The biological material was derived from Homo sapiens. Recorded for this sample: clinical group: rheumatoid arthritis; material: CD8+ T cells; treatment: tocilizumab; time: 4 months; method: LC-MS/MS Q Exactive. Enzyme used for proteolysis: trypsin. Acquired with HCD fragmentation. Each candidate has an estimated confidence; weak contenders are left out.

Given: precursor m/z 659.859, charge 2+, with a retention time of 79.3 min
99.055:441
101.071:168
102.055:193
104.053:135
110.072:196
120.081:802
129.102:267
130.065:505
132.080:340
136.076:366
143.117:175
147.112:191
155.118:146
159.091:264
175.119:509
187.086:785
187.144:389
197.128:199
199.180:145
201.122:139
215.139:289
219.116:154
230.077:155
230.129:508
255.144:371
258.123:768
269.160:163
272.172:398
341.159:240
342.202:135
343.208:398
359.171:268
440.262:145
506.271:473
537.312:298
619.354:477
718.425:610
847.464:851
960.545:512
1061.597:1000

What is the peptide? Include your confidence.
AWTLEVLYAPR, 0.99

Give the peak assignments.
175.119 [y1], 272.172 [y2], 343.208 [y3], 506.271 [y4], 619.354 [y5], 718.425 [y6], 847.464 [y7], 960.545 [y8], 1061.597 [y9], 258.123 [b2], 359.171 [b3], 255.144 [y2-NH3], 341.159 [b3-H2O], 230.129 [a2], 187.144 [int. TL-CO], 197.128 [int. TL-H2O], 215.139 [int. TL], 342.202 [int. LEV], 102.055 [immonium E], 136.076 [immonium Y], 159.091 [immonium W]

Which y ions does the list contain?
y1, y2, y3, y4, y5, y6, y7, y8 and y9.